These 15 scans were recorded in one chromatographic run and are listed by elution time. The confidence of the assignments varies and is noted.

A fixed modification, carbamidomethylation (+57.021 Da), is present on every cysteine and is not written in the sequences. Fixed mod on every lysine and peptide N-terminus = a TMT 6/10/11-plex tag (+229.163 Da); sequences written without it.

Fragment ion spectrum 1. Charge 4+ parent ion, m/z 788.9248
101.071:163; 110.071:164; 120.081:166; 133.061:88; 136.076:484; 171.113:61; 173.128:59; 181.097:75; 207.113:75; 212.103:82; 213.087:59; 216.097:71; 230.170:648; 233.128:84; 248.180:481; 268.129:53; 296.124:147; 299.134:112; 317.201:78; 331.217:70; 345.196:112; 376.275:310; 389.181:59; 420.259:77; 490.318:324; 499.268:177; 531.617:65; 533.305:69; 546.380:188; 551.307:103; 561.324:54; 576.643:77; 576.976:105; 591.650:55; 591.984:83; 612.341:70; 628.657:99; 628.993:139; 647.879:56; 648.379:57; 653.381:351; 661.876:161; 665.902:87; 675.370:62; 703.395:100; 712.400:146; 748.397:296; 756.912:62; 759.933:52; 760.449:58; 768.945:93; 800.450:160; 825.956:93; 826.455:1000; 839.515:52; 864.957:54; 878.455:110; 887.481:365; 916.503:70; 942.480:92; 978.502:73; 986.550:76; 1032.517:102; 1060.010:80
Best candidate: DHKPETGVTLDPTSQTVSFYNK picked at isotope +1
P(correct): 85%
Other contenders: DHKPETGVTLDPTSQ(+0.98)TVSFYNK 10%
Either deamidation, or the instrument picked a heavier isotope.
Bonds covered: 14 of 21; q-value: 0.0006; Protein's organism: Oreochromis niloticus
Fragment assignments, taking the likeliest candidate: 101.07 is Q immonium, 110.07 is H immonium, 120.08 is F immonium, 136.08 is Y immonium, 213.09 is int DP, 216.10 is int SQ, 230.17 is whole tag, 317.20 is a1, 345.20 is b1, 376.28 is y1, 420.26 is b3 2+, 490.32 is y2, 533.31 is b5 2+, 551.31 is b11 3+, 612.34 is b7 2+, 653.38 is y3, 661.88 is b8 2+, 703.40 is b9-H2O 2+, 712.40 is b9 2+, 759.93 is b10-H2O 2+, 768.95 is b10 2+, 800.45 is y4, 826.46 is b11 2+, 839.52 is b3, 864.96 is y13 2+, 887.48 is y5, 916.50 is b13-H2O 2+, 986.55 is y6

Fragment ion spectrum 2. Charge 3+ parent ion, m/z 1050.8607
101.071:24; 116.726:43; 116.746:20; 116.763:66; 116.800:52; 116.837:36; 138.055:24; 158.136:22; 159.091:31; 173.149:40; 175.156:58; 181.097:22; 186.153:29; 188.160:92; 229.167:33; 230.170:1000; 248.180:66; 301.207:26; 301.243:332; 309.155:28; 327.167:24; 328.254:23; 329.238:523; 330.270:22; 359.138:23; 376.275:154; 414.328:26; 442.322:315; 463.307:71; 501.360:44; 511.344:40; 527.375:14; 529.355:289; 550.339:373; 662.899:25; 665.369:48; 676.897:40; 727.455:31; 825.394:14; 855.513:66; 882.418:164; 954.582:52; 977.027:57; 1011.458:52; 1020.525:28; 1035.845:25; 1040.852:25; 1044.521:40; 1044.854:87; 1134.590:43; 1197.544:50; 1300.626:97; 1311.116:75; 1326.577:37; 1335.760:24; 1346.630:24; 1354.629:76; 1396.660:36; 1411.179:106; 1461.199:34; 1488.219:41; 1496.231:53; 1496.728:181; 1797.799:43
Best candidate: VLSPTQVQNRPTCIEWEGCDSSK picked at isotope +1
P(correct): 99%
Bonds covered: 16 of 22; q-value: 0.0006; Protein's organism: Oreochromis niloticus
Fragment assignments: 101.07 is Q immonium, 159.09 is W immonium, 230.17 is whole tag, 301.24 is a1, 309.16 is int PTQ-H2O, 327.17 is int PTQ, 329.24 is b1, 359.14 is int PTC, 376.28 is y1, 414.33 is a2, 442.32 is b2, 463.31 is y2, 501.36 is a3, 511.34 is b3-H2O, 529.36 is b3, 550.34 is y3, 665.37 is y4, 676.90 is b10 2+, 727.46 is b5, 825.39 is y5, 855.51 is b6, 882.42 is y6, 954.58 is b7, 977.03 is b15 2+, 1011.46 is y7, 1044.52 is p-H2O 3+, 1044.85 is p-NH3 3+, 1134.59 is b17 2+, 1197.54 is y8, 1300.63 is b20 2+, 1311.12 is y20 2+, 1326.58 is y9, 1335.76 is b10-NH3, 1354.63 is y21 2+, 1411.18 is y22 2+, 1797.80 is y13

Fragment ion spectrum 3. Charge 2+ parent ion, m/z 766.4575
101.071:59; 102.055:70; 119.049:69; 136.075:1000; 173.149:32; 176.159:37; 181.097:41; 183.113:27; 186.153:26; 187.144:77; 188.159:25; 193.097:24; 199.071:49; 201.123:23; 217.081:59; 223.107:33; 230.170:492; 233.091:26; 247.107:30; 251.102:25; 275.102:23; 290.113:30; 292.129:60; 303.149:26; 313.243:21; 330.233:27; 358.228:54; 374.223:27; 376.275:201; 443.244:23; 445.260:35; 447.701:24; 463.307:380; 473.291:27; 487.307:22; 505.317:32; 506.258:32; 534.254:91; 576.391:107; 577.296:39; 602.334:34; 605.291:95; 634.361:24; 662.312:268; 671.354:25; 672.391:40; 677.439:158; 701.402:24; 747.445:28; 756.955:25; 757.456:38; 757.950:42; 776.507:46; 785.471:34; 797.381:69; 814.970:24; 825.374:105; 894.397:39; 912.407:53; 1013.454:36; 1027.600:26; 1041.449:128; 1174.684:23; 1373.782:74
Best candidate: QSIVQLQ(+0.98)EK
P(correct): 75%
Other contenders: another sequence or form 25%
Fragment assignments: 101.07 is Q immonium, 102.06 is E immonium, 230.17 is whole tag, 330.23 is a1, 358.23 is b1, 374.22 is y4 2+, 376.28 is y1, 445.26 is b2, 487.31 is y2-H2O, 505.32 is y2, 634.36 is y3, 747.45 is y4, 757.46 is p-H2O 2+, 757.95 is p-NH3 2+, 785.47 is b5, 1027.60 is b7, 1174.68 is y8

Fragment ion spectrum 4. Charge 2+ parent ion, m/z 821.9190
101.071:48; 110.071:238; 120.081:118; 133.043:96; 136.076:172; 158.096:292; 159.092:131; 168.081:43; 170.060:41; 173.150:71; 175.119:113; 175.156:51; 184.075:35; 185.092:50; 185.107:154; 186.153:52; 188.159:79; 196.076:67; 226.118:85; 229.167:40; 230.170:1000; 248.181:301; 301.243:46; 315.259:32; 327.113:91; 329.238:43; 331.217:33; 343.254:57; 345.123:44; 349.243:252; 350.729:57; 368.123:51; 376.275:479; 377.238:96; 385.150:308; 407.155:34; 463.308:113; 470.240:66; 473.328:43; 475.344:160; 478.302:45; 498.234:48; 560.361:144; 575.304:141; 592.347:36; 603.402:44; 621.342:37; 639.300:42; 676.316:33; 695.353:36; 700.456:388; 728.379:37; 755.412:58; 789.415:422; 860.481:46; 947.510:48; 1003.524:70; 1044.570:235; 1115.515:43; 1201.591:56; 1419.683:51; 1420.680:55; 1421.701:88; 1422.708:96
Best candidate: FM(+15.99)DFTYESK picked at isotope +1
P(correct): 80%
Other contenders: another sequence or form 20%
Fragment assignments: 120.08 is F immonium, 136.08 is Y immonium, 230.17 is whole tag, 349.24 is a1, 376.28 is y1, 377.24 is b1, 463.31 is y2, 575.30 is b3-CH4SO, 592.35 is y3, 639.30 is b3, 755.41 is y4, 789.42 is p-CH4SO 2+, 1003.52 is y6, 1115.52 is b7-CH4SO, 1201.59 is y8-CH4SO

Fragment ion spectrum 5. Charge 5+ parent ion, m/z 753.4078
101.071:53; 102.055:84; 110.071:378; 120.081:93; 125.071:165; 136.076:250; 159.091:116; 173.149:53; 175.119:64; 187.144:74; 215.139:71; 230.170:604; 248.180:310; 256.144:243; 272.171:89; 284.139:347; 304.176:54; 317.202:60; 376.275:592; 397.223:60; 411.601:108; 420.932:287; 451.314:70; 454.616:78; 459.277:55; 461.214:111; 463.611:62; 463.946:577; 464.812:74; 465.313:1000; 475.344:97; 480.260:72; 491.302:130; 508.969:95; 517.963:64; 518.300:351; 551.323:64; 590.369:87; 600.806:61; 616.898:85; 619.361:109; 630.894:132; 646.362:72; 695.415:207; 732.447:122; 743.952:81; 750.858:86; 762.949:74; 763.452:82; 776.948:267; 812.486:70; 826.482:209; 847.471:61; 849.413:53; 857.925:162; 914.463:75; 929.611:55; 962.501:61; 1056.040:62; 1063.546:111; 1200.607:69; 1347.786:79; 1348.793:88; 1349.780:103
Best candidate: TAGLKPPHEYVPWITINGEHTDDLQDK picked at isotope +1
P(correct): 99%
Bonds covered: 17 of 26; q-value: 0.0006; Protein's organism: Oreochromis niloticus
Fragment assignments: 101.07 is Q immonium, 102.06 is E immonium, 110.07 is H immonium, 136.08 is Y immonium, 159.09 is W immonium, 187.14 is int IT-CO, 215.14 is int IT, 230.17 is whole tag, 256.14 is int PW-CO, 284.14 is int PW, 376.28 is y1, 397.22 is int PWI, 420.93 is b8 3+, 459.28 is b3, 461.21 is int PPHE, 463.95 is b9 3+, 465.31 is b5 2+, 491.30 is y2, 518.30 is b10 3+, 551.32 is b11 3+, 600.81 is y8 2+, 619.36 is y3, 630.89 is b8 2+, 695.42 is b9 2+, 732.45 is y4, 750.86 is y11 2+, 776.95 is b10 2+, 826.48 is b11 2+, 847.47 is y5, 849.41 is y13-NH3 2+, 857.93 is y13 2+, 914.46 is y14 2+, 929.61 is b5, 962.50 is y6, 1056.04 is y16 2+, 1063.55 is y7, 1200.61 is y8

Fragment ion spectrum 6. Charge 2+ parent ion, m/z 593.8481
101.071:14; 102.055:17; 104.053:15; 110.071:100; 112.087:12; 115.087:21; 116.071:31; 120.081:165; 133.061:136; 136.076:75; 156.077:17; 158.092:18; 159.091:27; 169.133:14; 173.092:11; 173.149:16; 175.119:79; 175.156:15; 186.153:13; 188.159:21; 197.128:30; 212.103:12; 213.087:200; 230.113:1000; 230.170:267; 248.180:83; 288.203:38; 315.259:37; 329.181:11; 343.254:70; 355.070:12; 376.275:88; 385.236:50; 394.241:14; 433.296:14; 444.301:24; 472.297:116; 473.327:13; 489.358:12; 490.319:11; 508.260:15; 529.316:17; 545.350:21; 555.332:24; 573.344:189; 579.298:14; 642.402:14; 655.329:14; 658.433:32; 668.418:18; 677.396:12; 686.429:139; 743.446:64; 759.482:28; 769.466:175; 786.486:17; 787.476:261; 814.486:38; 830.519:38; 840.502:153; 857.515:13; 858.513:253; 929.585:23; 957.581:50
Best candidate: LETLTAVPN
P(correct): 99%
Bonds covered: 8 of 8; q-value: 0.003; Protein's organism: Oreochromis niloticus
Fragment assignments: 102.06 is E immonium, 133.06 is y1, 169.13 is int VP-CO, 173.09 is int TA, 197.13 is int VP, 212.10 is y2-H2O, 213.09 is y2-NH3, 230.11 is y2, 230.17 is whole tag, 315.26 is a1, 329.18 is y3, 343.25 is b1, 444.30 is a2, 472.30 is b2, 545.35 is a3, 555.33 is b3-H2O, 573.34 is b3, 658.43 is a4, 668.42 is b4-H2O, 686.43 is b4, 759.48 is a5, 769.47 is b5-H2O, 787.48 is b5, 830.52 is a6, 840.50 is b6-H2O, 858.51 is b6, 929.59 is a7, 957.58 is b7

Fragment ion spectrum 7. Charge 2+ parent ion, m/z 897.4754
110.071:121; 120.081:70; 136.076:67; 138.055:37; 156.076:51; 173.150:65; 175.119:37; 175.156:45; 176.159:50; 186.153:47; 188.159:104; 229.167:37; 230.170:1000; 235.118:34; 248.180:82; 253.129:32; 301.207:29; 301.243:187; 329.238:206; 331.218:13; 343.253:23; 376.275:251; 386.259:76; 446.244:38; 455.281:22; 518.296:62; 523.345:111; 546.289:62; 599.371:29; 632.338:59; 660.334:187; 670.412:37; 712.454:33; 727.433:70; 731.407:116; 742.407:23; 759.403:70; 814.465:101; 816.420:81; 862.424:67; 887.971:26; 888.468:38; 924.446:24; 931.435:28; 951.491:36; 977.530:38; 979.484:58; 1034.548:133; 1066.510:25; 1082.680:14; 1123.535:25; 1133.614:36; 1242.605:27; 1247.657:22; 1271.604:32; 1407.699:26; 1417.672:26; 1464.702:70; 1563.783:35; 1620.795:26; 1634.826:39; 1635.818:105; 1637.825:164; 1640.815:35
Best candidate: VGCNVGYSGFFK picked at isotope +1
P(correct): 99%
Bonds covered: 11 of 11; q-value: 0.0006; Protein's organism: Oreochromis niloticus
Fragment assignments: 120.08 is F immonium, 136.08 is Y immonium, 230.17 is whole tag, 301.24 is a1, 329.24 is b1, 376.28 is y1, 386.26 is b2, 518.30 is a3, 523.35 is y2, 546.29 is b3, 632.34 is a4, 660.33 is b4, 670.41 is y3, 727.43 is y4, 731.41 is a5, 759.40 is b5, 814.47 is y5, 816.42 is b6, 887.97 is p-H2O 2+, 888.47 is p-NH3 2+, 951.49 is a7, 977.53 is y6, 979.48 is b7, 1034.55 is y7, 1066.51 is b8, 1123.54 is b9, 1133.61 is y8, 1247.66 is y9, 1407.70 is y10, 1417.67 is b11, 1464.70 is y11

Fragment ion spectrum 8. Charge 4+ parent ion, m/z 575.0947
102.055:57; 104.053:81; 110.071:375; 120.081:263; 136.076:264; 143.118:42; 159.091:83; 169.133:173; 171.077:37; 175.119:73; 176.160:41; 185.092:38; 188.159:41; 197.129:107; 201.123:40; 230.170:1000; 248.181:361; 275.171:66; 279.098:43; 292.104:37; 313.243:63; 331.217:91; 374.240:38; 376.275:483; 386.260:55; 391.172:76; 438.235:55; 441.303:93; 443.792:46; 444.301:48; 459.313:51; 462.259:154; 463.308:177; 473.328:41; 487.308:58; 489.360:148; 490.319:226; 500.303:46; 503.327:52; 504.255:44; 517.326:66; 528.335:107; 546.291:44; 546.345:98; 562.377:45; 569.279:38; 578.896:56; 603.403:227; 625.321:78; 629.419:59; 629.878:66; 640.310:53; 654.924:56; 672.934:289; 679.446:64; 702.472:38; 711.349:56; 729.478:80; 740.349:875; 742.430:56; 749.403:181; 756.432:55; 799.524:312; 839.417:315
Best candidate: TMYDVLSTKPVLNK picked at isotope +1
P(correct): 99%
Bonds covered: 13 of 13; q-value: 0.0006; Protein's organism: Oreochromis niloticus
Fragment assignments: 104.05 is M immonium, 136.08 is Y immonium, 169.13 is int PV-CO, 197.13 is int PV, 201.12 is int LS, 230.17 is whole tag, 279.10 is int YD, 331.22 is b1, 376.28 is y1, 441.30 is int TK-H2O, 459.31 is int TK, 462.26 is b2, 490.32 is y2, 528.34 is int STK-H2O, 546.35 is int STK, 578.90 is y6 2+, 603.40 is y3, 625.32 is b3, 629.42 is y7 2+, 672.93 is y8 2+, 702.47 is y4, 729.48 is y9 2+, 740.35 is b4, 799.52 is y5, 839.42 is b5

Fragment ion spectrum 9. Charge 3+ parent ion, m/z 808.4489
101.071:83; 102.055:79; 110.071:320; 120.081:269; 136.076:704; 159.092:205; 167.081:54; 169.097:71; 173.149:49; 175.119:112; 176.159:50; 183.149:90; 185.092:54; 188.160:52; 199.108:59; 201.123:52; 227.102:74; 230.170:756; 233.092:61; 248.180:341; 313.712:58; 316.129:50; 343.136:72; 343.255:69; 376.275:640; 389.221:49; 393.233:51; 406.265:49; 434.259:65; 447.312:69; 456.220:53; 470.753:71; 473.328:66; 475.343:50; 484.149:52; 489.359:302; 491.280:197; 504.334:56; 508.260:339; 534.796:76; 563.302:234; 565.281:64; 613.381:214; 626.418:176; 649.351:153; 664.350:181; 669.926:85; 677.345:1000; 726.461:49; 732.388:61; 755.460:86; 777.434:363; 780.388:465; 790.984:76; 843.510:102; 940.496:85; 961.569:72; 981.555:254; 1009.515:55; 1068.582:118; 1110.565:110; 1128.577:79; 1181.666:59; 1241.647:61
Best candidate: YN(+0.98)GVLYSTLLSPEEHLK picked at isotope +1
P(correct): 90%
Bonds covered: 14 of 16; Protein's organism: Oreochromis niloticus
Fragment assignments: 102.06 is E immonium, 110.07 is H immonium, 136.08 is Y immonium, 167.08 is int SP-H2O, 185.09 is int SP, 199.11 is int PE-CO, 201.12 is int LS, 227.10 is int PE, 230.17 is whole tag, 313.71 is y3 2+, 376.28 is y1, 393.23 is b1, 489.36 is y2, 491.28 is y6 2+, 508.26 is b2, 534.80 is y7 2+, 565.28 is b3, 626.42 is y3, 664.35 is b4, 755.46 is y4, 777.43 is b5, 940.50 is b6, 981.56 is y6, 1009.52 is b7-H2O, 1068.58 is y7, 1110.57 is b8-H2O, 1128.58 is b8, 1181.67 is y8

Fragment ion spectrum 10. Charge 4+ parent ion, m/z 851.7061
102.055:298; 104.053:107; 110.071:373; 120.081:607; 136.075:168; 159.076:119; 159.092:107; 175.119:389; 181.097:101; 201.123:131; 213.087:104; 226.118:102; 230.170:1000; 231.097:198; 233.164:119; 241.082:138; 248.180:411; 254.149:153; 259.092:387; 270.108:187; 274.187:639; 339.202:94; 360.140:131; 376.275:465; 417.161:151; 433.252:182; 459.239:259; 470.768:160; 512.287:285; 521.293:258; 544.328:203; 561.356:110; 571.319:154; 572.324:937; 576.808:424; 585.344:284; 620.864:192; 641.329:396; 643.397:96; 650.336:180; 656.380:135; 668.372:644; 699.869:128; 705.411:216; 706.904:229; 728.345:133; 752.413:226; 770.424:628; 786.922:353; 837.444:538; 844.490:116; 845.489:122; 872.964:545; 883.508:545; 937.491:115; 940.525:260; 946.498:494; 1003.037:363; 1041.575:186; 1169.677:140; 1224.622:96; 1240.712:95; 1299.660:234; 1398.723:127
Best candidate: DNLPTLGTEEVLFATCTAAGSKPPAEVR picked at isotope +1
P(correct): 99%
Bonds covered: 20 of 27; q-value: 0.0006
Fragment assignments: 102.06 is E immonium, 120.08 is F immonium, 159.08 is int GT, 175.12 is y1, 213.09 is int TE-H2O, 230.17 is whole tag, 231.10 is int TE, 241.08 is int EE-H2O, 259.09 is int EE, 274.19 is y2, 360.14 is int TEE, 417.16 is int GTEE, 459.24 is b2, 544.33 is a3, 571.32 is y5, 572.32 is b3, 585.34 is y9 2+, 620.86 is y10 2+, 656.38 is y11 2+, 668.37 is y6, 706.90 is y12 2+, 752.41 is b5-H2O, 770.42 is b5, 786.92 is y13 2+, 837.44 is y14 2+, 872.96 is y15 2+, 883.51 is b6, 937.49 is y16-H2O 2+, 940.53 is b7, 946.50 is y16 2+, 1003.04 is y17 2+, 1041.58 is b8, 1169.68 is y9, 1240.71 is y10, 1299.66 is b10, 1398.72 is b11

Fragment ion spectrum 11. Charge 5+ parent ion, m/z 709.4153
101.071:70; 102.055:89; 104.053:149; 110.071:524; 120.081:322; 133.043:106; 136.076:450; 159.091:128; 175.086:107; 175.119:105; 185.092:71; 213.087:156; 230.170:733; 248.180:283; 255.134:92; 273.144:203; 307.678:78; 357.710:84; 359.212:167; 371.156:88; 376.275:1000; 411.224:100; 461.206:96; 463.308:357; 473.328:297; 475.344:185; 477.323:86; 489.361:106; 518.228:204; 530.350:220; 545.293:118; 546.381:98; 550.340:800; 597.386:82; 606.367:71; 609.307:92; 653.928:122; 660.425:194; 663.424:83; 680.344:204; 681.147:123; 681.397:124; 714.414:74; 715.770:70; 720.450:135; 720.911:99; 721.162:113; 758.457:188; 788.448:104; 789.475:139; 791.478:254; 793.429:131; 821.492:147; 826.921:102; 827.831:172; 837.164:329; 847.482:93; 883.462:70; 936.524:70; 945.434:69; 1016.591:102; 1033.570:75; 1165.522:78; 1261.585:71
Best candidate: ESYAIYVYKVLKQVHPDTGISSK picked at isotope +1
P(correct): 98%
Bonds covered: 16 of 22; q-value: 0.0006
Fragment assignments: 101.07 is Q immonium, 102.06 is E immonium, 110.07 is H immonium, 136.08 is Y immonium, 185.09 is int PD-CO, 213.09 is int PD, 230.17 is whole tag, 359.21 is b1, 371.16 is int PDTG, 376.28 is y1, 463.31 is y2, 550.34 is y3, 609.31 is b3, 663.42 is y4, 680.34 is b4, 715.77 is b12 3+, 720.45 is y5, 758.46 is b13 3+, 788.45 is b9 2+, 791.48 is b14 3+, 793.43 is b5, 821.49 is y6, 837.16 is b15 3+, 936.52 is y7, 1033.57 is y8

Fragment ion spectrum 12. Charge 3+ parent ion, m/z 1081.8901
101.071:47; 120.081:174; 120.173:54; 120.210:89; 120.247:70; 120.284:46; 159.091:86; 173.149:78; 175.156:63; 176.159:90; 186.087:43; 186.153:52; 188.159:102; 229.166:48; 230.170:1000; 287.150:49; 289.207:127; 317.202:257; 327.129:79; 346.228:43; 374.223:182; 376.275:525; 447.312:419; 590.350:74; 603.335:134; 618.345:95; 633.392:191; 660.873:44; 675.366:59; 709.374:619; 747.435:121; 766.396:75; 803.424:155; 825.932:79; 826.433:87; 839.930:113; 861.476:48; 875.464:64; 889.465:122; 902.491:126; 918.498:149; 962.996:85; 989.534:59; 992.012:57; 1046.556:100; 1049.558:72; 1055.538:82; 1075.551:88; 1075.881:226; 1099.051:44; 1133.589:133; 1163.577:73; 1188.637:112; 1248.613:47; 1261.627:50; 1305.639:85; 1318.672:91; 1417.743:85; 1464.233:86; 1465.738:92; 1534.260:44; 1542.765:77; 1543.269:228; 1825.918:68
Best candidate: SGPFGQVFRPDNFVFGEEHGRDLLHR picked at isotope +1
P(correct): 99%
Bonds covered: 14 of 25; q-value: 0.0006; Protein's organism: Oreochromis niloticus
Fragment assignments: 101.07 is Q immonium, 120.08 is F immonium, 230.17 is whole tag, 289.21 is a1, 317.20 is b1, 327.13 is int PDN, 346.23 is a2, 374.22 is b2, 590.35 is a4, 603.34 is b9 2+, 618.35 is b4, 675.37 is b5, 709.37 is b11 2+, 766.40 is b12 2+, 803.42 is b6, 839.93 is b13 2+, 889.47 is b14 2+, 902.49 is b7, 963.00 is b15 2+, 1049.56 is b8, 1075.55 is p-H2O 3+, 1075.88 is p-NH3 3+, 1188.64 is b9-NH3, 1261.63 is y10, 1318.67 is y11, 1417.74 is b11, 1465.74 is y12, 1825.92 is y15

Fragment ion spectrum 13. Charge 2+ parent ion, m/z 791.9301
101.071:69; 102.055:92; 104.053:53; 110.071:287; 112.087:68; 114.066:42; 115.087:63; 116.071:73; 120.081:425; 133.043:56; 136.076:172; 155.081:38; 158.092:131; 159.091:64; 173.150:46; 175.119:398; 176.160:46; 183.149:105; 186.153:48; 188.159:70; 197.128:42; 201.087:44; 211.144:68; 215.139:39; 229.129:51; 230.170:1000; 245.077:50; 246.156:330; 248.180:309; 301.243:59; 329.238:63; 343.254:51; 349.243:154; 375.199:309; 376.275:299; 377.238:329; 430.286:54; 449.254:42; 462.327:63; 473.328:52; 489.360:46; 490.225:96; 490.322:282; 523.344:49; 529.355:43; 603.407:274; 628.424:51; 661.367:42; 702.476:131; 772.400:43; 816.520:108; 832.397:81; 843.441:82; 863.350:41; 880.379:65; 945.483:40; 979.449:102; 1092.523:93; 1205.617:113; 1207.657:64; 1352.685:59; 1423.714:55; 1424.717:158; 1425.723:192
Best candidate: FLLVNFEDEAR picked at isotope +1
P(correct): 99%
Bonds covered: 9 of 10; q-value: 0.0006; Protein's organism: Oreochromis niloticus
Fragment assignments: 102.06 is E immonium, 112.09 is R-NH3 immonium, 120.08 is F immonium, 158.09 is y1-NH3, 175.12 is y1, 201.09 is int EA, 229.13 is y2-NH3, 230.17 is whole tag, 245.08 is int ED, 246.16 is y2, 349.24 is a1, 375.20 is y3, 377.24 is b1, 462.33 is a2, 490.23 is y4, 490.32 is b2, 603.41 is b3, 702.48 is b4, 816.52 is b5, 863.35 is y7-NH3, 880.38 is y7, 979.45 is y8, 1092.52 is y9, 1205.62 is y10, 1207.66 is b8

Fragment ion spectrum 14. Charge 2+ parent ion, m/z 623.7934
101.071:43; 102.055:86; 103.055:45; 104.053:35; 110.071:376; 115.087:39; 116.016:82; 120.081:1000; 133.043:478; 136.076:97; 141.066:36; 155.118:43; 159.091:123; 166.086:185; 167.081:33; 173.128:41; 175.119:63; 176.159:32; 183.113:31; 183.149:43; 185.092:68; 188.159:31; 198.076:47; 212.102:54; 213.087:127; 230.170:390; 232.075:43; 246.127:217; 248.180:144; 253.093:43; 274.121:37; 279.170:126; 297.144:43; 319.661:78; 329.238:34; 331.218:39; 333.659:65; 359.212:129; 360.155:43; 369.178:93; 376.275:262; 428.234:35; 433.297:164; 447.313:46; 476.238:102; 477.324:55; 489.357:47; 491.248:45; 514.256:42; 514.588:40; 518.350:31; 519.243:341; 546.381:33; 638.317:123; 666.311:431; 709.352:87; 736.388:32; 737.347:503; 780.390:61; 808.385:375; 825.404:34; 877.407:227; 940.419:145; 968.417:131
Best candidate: ECFAACLF
P(correct): 99%
Bonds covered: 7 of 7; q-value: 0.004
Fragment assignments: 102.06 is E immonium, 120.08 is F immonium, 133.04 is C(cam) immonium, 166.09 is y1, 230.17 is whole tag, 232.08 is int AC, 246.13 is int CL-CO, 274.12 is int CL, 279.17 is y2, 331.22 is a1, 359.21 is b1, 491.25 is a2, 519.24 is b2, 638.32 is a3, 666.31 is b3, 709.35 is a4, 737.35 is b4, 780.39 is a5, 808.39 is b5, 940.42 is a6, 968.42 is b6

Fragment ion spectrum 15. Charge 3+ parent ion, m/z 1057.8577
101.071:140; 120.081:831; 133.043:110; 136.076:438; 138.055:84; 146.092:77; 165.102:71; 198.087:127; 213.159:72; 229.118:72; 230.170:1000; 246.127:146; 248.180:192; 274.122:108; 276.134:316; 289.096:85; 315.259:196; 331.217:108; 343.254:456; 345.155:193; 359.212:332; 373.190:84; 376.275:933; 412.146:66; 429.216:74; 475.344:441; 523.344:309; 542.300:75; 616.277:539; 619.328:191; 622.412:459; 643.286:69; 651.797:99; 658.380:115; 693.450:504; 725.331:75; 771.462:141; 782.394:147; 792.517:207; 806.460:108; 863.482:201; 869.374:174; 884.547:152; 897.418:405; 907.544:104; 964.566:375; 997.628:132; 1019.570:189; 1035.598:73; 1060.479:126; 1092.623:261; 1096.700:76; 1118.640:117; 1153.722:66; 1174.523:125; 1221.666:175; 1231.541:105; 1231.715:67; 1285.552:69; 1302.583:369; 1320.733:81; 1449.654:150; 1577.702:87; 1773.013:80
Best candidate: EPYYDYNGAFQCLVEGAGDVAFVK picked at isotope +1
P(correct): 99%
Bonds covered: 21 of 23; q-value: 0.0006
Fragment assignments: 101.07 is Q immonium, 120.08 is F immonium, 133.04 is C(cam) immonium, 136.08 is Y immonium, 213.16 is int LV, 229.12 is int VE, 230.17 is whole tag, 246.13 is int CL-CO, 274.12 is int CL, 276.13 is int FQ, 289.10 is int QC, 331.22 is a1, 359.21 is b1, 373.19 is int CLV, 376.28 is y1, 475.34 is y2, 619.33 is b3, 622.41 is y3, 693.45 is y4, 782.39 is b4, 792.52 is y5, 897.42 is b5, 907.54 is y6, 964.57 is y7, 1035.60 is y8, 1060.48 is b6, 1092.62 is y9, 1174.52 is b7, 1221.67 is y10, 1231.54 is b8, 1285.55 is b9-NH3, 1302.58 is b9, 1320.73 is y11, 1449.65 is b10, 1577.70 is b11

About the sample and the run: Organism of origin: Oreochromis niloticus niloticus. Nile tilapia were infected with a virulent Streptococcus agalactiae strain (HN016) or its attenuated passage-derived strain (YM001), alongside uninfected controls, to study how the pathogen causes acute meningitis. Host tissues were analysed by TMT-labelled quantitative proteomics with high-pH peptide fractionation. Tissue lysis in urea/SDS, reduction, alkylation, trypsin digestion, TMT labelling, pooling, high-pH reversed-phase fractionation, then nanoLC C18 with Q Exactive MS/MS (m/z 350-1300). Recorded for this sample: fraction: 10. The protease here was trypsin. Instrument: Q Exactive, HCD.